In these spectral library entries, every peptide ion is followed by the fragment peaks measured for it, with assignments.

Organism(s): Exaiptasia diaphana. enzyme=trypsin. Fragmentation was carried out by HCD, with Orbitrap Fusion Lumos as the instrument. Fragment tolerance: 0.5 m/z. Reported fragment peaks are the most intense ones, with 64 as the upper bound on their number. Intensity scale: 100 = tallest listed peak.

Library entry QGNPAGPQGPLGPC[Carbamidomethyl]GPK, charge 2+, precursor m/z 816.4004
129.2 66 y(1)-H2O
130.1 31
147.2 39 y(1)
174.1 25
175.1 100
186.1 38 b(2)
201.1 37
212.2 31
226.2 27 y(2)-H2O
227.2 24
229.1 49
231.1 33
242.2 25
243.2 33
265.2 24
266.1 42
283.2 48 b(3)-NH3 or y(3)-H2O
300.2 50 b(3)
313.2 27
329.2 29
330.2 25
331.1 29
332.2 44
342.2 31
343.2 25
347.2 39
348.2 24
356.3 28
365.3 36
379.3 27 b(4)-H2O
380.2 42 b(4)-NH3
451.3 35 b(5)-NH3
470.3 26
478.4 85
487.3 37
508.4 27 b(6)-NH3
558.3 40 y(5)
570.4 28
583.2 28 y(12)(2+)
588.4 30
615.4 52 y(6)
616.3 25 y(6) iso1
651.7 24
653.4 29
667.1 80 y(14)(2+)
670.4 26
687.5 27
785.0 77
789.4 29 b(9)-H2O
790.5 24
798.5 87
799.5 73
807.6 54 parent-H2O(2+)
808.4 28
825.5 52 y(8)
882.5 57 y(9)
883.5 36 y(9) iso1
993.4 25
1107.7 67 y(11)
1108.7 29 y(11) iso1
1164.7 82 y(12)
1165.6 49 y(12) iso1
1266.7 25
1332.8 30 y(14)
Match confidence: almost certain

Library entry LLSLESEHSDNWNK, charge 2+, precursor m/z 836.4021
129.1 60 y(1)-H2O
130.1 33
147.1 33 y(1)
159.1 26 immonium W
173.2 36
175.2 17
185.2 22
199.2 100 a(2)
200.2 17
201.2 31
202.1 14
226.2 20
227.2 58 b(2)
243.1 19 y(2)-H2O
244.1 22 y(2)-NH3
258.2 16
261.1 40 y(2)
286.2 15 a(3)
296.2 43 b(3)-H2O
314.3 41 b(3)
330.2 21
357.2 29
399.3 17 a(4)
409.3 21 b(4)-H2O
410.3 15
423.2 14
428.2 43
429.3 14
441.3 19
443.3 15
447.3 16 y(3)
561.4 22 y(4)
591.3 16
632.5 24
652.4 14
655.4 14
676.4 17 y(5)
677.7 20
678.5 25
680.0 15 y(11)(2+)
683.4 15
723.6 40 y(12)(2+)
754.4 16 b(7)-H2O
763.4 40 y(6)
764.4 17 y(6) iso1
779.8 19 y(13)(2+)
780.7 18
819.5 20
827.7 15 parent-H2O(2+)
838.5 14
900.5 41 y(7)
901.5 33
999.4 15
1029.5 17 y(8)
1099.6 15
1116.5 37 y(9)
1117.5 31 y(9) iso1
1225.7 19 b(11)
1227.6 18
1228.6 14
1229.6 18
1245.6 31 y(10)
1246.6 18 y(10) iso1
1445.8 16 y(12)
Match confidence: almost certain

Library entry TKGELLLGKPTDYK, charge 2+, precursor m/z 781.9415
129.2 100 y(1)-H2O
130.1 14
136.1 17 immonium Y
147.1 24 y(1)
171.1 9
175.1 10
186.1 12
187.1 9
199.2 10
204.1 15
212.2 11 b(2)-H2O
226.1 17
227.2 9
230.2 22 b(2)
258.1 11
300.1 22
310.2 27 y(2)
311.2 9
314.2 16
372.3 19
396.2 18
397.2 10
413.3 15
429.3 31
436.3 9
453.3 10
507.3 11
524.4 13
526.4 9 y(4)
529.4 15 b(5)
568.1 36
596.7 11
605.3 12 y(5)-H2O
623.3 52 y(5)
624.4 24
625.4 19
642.6 15 b(6)
653.1 94
654.0 33
662.3 11
682.4 47
683.4 24
717.5 12
731.6 10 y(13)(2+)
751.5 11 y(6)
755.6 17 b(7)
763.5 14
764.4 9
773.2 13 parent-H2O(2+)
808.5 35 y(7)
809.6 12 y(7) iso1
852.5 14
909.6 36
910.6 22
921.6 33 y(8)
922.6 15 y(8) iso1
940.7 11 b(9)
970.5 19
973.5 11
1034.6 29 y(9)
1035.6 15 y(9) iso1
1147.7 14 y(10)
1333.8 15 y(12)
1334.7 12 y(12) iso1
Match confidence: almost certain

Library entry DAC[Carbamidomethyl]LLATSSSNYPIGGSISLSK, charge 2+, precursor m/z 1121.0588
120.6 14
126.6 16
129.6 24
130.6 11
133.6 15
136.5 14
175.6 13
183.6 11
186.6 11
201.6 11
204.6 16
229.6 10
234.6 21
244.5 12
256.5 20
274.5 11
284.5 13
293.5 12
311.5 14
341.5 13
345.6 18
347.5 66 y(3)
369.5 35
370.5 14
387.5 12
412.5 11
413.5 11
434.5 26 y(4)
458.5 11
460.4 40 b(4)
486.4 11
507.5 11
531.4 13
547.5 15 y(5)
573.5 26 b(5)
574.5 11 b(5) iso1
612.5 10
616.5 11 a(6) or y(6)-H2O
628.5 11
634.5 15 y(6)
644.5 16 b(6)
691.5 16 y(7)
727.5 11 b(7)-H2O
748.6 45 y(8)
749.6 18 y(8) iso1
814.5 11 b(8)-H2O
844.4 12
877.6 11
940.6 11
958.7 100 y(10)
959.6 50 y(10) iso1
960.6 14
991.6 10
1088.9 15
1089.8 13
1153.7 11
1154.7 11
1235.8 12 y(12)
1236.7 11 y(12) iso1
1322.8 13 y(13)
1323.8 10 y(13) iso1
1409.8 13 y(14)
1410.8 11 y(14) iso1
1496.9 13 y(15)
Match confidence: almost certain

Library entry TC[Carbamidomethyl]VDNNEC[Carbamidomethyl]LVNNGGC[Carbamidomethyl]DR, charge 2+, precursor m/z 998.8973
119.2 19
126.1 20
129.2 8
138.2 7
143.2 7
175.2 26 y(1)
204.2 10
227.2 11
228.2 18
232.2 8
234.2 14 a(2)
262.2 57 b(2)
263.1 8
270.2 19
293.2 11
311.2 12
341.3 15
361.2 9 b(3)
375.3 9
473.2 7
474.3 9
476.3 9 b(4)
507.4 13 y(4)
561.3 7
564.4 32 y(5)
565.3 9 y(5) iso1
572.4 7 b(5)-H2O
661.3 8 y(6)-NH3
678.4 29 y(6)
679.3 10 y(6) iso1
687.3 11 b(6)-NH3
775.4 18 y(7)-NH3
776.3 9 y(7)-NH3 iso1
792.4 100 y(7)
793.4 35 y(7) iso1
794.4 10
799.4 9
816.4 12 b(7)-NH3
833.4 7 b(7)
858.4 10
874.4 11 y(8)-NH3
875.4 7 y(8)-NH3 iso1
891.5 61 y(8)
892.5 28 y(8) iso1
893.5 8
901.5 10
902.4 11
903.4 7
935.6 7
981.5 16
982.6 7
1004.5 34 y(9)
1005.5 19 y(9) iso1
1006.5 7
1147.6 9 y(10)-NH3
1148.5 7 y(10)-NH3 iso1
1164.6 51 y(10)
1165.5 31 y(10) iso1
1166.6 12
1276.6 8 y(11)-NH3
1293.6 22 y(11)
1294.6 13 y(11) iso1
1407.7 11 y(12)
1408.7 9 y(12) iso1
Match confidence: almost certain